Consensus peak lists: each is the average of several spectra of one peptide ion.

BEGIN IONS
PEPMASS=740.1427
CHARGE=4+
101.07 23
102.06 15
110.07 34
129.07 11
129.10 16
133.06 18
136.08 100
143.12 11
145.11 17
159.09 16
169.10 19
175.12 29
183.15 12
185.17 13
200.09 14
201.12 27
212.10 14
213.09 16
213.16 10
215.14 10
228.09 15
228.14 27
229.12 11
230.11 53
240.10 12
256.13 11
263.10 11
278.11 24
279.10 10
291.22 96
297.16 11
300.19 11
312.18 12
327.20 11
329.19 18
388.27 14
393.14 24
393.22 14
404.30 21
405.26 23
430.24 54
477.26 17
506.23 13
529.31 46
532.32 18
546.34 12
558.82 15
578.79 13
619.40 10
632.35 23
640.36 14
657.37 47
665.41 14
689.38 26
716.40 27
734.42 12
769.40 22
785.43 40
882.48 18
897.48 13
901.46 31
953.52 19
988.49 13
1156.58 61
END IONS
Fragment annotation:
101.07 → imm Q
110.07 → imm H
136.08 → imm Y
145.11 → cleaved tag
175.12 → y1
256.13 → int. PAS
300.19 → int. VSL
312.18 → y2
327.20 → int. VIN
393.14 → int. NYD
430.24 → b3
506.23 → int. INYD
529.31 → b4
578.79 → y10(2+)
657.37 → b5
689.38 → y5
785.43 → b6
901.46 → y7
953.52 → b8-H2O
988.49 → y8
1156.58 → y10
Top candidate: [iTRAQ4plex]-GIDVQQVSLVINYDLPASPDTYIHR, highly likely, 90%
Molecular formula: C130[13C]3H209N34[15N]O41; Monoisotopic mass: 2956.5416 Da; Explained intensity: 44%; Stretches of unproven order: G1-D3, V7-L15, P16-A17, P19-D20, T21-I23

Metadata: This one is from Plasmodium falciparum. Fragment ions were generated by HCD.